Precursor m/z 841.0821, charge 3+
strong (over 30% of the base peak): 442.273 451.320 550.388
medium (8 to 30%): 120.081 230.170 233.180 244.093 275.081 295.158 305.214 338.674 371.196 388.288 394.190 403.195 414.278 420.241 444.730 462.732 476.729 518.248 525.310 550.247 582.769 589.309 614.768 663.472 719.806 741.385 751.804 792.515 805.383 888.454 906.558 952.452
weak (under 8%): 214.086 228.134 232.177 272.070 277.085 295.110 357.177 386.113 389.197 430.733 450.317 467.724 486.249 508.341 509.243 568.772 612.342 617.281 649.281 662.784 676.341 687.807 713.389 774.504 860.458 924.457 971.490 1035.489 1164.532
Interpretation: (+304.21)-HM(+15.99)SEFM(+15.99)EC(+57.02)NLNELVK(+304.21) [0.99]
Mods: a TMTpro tag on the N-terminus, oxidation on M2, oxidation on M6, carbamidomethylation on C8 and a TMTpro tag on K15 | Precursor mass error: -2.5 ppm | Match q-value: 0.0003 | Taxon: Homo sapiens | Residues whose order the peaks leave open: C8-N9
Marked peaks:
* 120.081 = imm(F)
* 228.134 = int. NL
* 244.093 = int. NE
* 275.081 = int. C(+57.02)N
* 277.085 = int. M(+15.99)E
* 295.110 = int. FM(+15.99)
* 295.158 = b2++
* 305.214 = cleaved tag
* 338.674 = b3++
* 357.177 = int. LNE
* 394.190 = b4-H2O++
* 403.195 = b4++
* 414.278 = a1
* 442.273 = b1
* 451.320 = y1
* 467.724 = b5-H2O++
* 476.729 = b5++
* 525.310 = b2-CH4SO
* 550.247 = b6++
* 550.388 = y2
* 589.309 = b2
* 612.342 = b3-CH4SO
* 614.768 = b7++
* 663.472 = y3
* 676.341 = b3
* 741.385 = b4-CH4SO
* 751.804 = b9++
* 774.504 = y4-H2O
* 792.515 = y4
* 805.383 = b4
* 888.454 = b5-CH4SO
* 906.558 = y5
* 924.457 = a5
* 952.452 = b5
* 1035.489 = b6-CH4SO
* 1164.532 = b7-CH4SO

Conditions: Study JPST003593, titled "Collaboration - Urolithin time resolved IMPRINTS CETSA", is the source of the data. The sample is from Homo sapiens. HEK293 cells treated, heat-challenged (IMPRINTS-CETSA), soluble proteins digested, TMT16-labelled, pooled and fractionated offline; fractions analysed by LC-MS/MS on a Q Exactive. Protein digestion was performed with trypsin. Note that the data were acquired on Q Exactive with HCD fragmentation.